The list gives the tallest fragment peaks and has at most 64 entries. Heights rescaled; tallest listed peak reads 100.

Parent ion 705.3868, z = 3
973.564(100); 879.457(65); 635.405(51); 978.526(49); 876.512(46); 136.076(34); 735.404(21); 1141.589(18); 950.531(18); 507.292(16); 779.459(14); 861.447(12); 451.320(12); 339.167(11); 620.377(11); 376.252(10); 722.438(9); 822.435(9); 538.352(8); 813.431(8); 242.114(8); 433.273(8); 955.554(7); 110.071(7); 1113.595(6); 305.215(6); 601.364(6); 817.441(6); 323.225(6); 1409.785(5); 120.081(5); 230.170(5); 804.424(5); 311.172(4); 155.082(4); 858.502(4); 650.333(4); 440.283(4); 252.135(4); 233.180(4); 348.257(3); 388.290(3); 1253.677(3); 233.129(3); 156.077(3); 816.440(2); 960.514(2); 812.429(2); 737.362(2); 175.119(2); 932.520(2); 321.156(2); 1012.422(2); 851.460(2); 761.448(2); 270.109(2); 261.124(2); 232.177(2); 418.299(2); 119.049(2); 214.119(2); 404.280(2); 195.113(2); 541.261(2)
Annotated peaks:
451.320  y1 +K(+304.21)
538.352  y2 +S
635.405  y3 +P
722.438  y4 +S
779.459  y5 +G
876.512  y6 +P
973.564  y7 +P
376.252  b1 +(+304.21)-A
507.292  b2 +M
620.377  b3 +L
735.404  b4 +D
822.435  b5 +S
879.457  b6 +G
978.526  b7 +V
1141.589  b8 +Y
761.448  y5-H2O
858.502  y6-H2O
955.554  y7-H2O
861.447  b6-H2O
960.514  b7-H2O
348.257  a1
851.460  a6
950.531  a7
1113.595  a8
155.082  PG internal
195.113  PP internal
233.129  YP-CO internal
242.114  PGS internal
252.135  PPG internal
261.124  YP internal
339.167  PPGS internal
136.076  imm Y
305.215  tag ion
Shortlist:
1) (+304.21)-AMLDSGVYPPGSPSK(+304.21) - 99%
Theoretical neutral mass: 2113.1375 Da
Mass error: +0.5 ppm
Explained intensity: 83%
Cleavages seen: 14 of 14
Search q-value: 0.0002
From protein: SNARE-associated protein Snapin (Snapin, P60192)
Taxon: Rattus norvegicus
Precursor neutral mass: 2113.139 Da

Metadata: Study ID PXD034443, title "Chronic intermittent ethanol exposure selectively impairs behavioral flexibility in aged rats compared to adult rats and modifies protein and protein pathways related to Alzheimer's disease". The analysed material came from Rattus norvegicus. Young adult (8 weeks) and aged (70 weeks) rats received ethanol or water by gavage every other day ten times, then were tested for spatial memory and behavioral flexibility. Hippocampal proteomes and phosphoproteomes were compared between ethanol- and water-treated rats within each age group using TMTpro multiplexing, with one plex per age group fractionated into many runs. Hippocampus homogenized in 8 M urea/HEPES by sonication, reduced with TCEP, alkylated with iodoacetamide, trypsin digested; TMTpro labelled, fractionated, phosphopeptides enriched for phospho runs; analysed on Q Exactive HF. Protease: trypsin. Data acquired on Q Exactive HF.